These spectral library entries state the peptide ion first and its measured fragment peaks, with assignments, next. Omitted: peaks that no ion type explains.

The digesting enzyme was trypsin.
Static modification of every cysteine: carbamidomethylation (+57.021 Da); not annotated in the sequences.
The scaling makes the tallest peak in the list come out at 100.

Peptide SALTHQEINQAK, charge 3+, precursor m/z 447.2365
131.0827 <21> "a2"
159.0754 <15> "b2"
272.1654 <4> "b3"
352.1983 <4> "internal-LTH"
460.2429 <6> "y4"
534.7812 <30> "y9 2+"
573.3409 <8> "y5"
582.8160 <5> "y10-NH3 2+"
626.8456 <10> "y11 2+"
702.3810 <13> "y6"
813.4081 <7> "y7-NH3"
830.4513 <14> "y7"
967.4904 <6> "y8"
1181.6353 <100> "y10"
Confidence: 99%